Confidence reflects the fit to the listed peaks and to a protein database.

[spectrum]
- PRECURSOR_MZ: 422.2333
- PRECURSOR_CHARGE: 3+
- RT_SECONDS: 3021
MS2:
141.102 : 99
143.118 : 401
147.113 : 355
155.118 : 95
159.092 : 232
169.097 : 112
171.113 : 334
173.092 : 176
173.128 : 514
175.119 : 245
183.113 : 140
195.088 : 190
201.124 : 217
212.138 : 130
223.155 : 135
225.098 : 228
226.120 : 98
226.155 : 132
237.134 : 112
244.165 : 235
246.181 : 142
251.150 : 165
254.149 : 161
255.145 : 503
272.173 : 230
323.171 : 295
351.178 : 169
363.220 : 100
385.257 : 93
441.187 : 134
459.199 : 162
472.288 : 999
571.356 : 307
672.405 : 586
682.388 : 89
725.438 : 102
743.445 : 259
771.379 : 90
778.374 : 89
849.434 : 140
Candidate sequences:
#1 HSSFVNVHLPK | 0.90
Calculated mass: 1263.6724 Da | Matched intensity: 15% | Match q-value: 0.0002 | Measured neutral mass: 1263.678 Da
Fragment assignments: 147.113 (y1), 225.098 (b2), 226.155 (y2-H2O), 244.165 (y2), 441.187 (b4-H2O), 459.199 (b4), 771.379 (b7)

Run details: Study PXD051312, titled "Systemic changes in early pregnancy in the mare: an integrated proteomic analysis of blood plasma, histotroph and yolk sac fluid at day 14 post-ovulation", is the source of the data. The sample comes from Equus caballus. Enzymatic digestion was performed using trypsin. For these spectra the fragmentation method was HCD.